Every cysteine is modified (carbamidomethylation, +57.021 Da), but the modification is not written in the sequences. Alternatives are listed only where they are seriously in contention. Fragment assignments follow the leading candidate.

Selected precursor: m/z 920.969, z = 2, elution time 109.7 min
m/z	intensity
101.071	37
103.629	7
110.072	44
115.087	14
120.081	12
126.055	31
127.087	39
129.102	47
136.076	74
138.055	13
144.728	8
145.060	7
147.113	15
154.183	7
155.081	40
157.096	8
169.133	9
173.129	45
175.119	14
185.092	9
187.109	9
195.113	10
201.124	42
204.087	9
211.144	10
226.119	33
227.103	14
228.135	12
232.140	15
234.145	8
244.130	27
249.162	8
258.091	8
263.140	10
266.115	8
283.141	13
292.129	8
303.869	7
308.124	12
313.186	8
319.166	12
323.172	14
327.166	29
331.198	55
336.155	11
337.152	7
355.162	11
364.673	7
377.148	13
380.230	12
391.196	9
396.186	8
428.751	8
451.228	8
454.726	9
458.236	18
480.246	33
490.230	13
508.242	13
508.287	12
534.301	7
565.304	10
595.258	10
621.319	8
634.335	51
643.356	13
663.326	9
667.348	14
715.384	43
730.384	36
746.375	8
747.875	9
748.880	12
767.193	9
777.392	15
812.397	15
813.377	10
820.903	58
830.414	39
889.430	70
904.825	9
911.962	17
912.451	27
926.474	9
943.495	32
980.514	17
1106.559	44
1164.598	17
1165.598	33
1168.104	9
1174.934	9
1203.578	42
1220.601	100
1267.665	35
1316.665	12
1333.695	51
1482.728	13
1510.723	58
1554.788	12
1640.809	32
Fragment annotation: 147.113 (y1 +K), 234.145 (y2 +S), 331.198 (y3 +P), 715.384 (y6 +RNN), 830.414 (y7 +D), 943.495 (y8 +L), 1106.559 (y9 +Y), 1220.601 (y10 +N), 1333.695 (y11 +I), 667.348 (y11^2), 748.880 (y12^2 +Y), 777.392 (y13^2 +G), 1640.809 (y14 +S), 820.903 (y14^2), 201.124 (b2 +SL), 508.242 (b5 +SGY), 621.319 (b6 +I), 1510.723 (b13), 129.102 (y1-H2O), 313.186 (y3-H2O), 812.397 (y7-H2O), 813.377 (y7-NH3), 926.474 (y8-NH3), 1203.578 (y10-NH3), 1316.665 (y11-NH3), 327.166 (b4-H2O), 490.230 (b5-H2O), 173.129 (a2), 480.246 (a5), 1482.728 (a13), 911.962 (precursor-H2O^2), 912.451 (precursor-NH3^2), 145.060 (int. SG), 157.096 (int. PS-CO), 185.092 (int. PS), 228.135 (int. IN), 308.124 (int. SGY), 391.196 (int. YIN), 136.076 (imm(Y))
Likeliest peptide: SLSGYINYLDRNNPSK
Estimated confidence: 0.99
Elemental formula: C80H125N23O27 | Bonds covered: 12 of 15 | Observed mass: 1839.923 Da | Residues whose order the peaks leave open: S1-L2, R11-N13

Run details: Biological source: Homo sapiens. Recorded for this sample: material: stimulated saliva; extract: LysC and trypsin digest; method: nano-LC C18 reversed phase, Q Exactive HF, top12 DDA HCD. How were the ions fragmented? By HCD.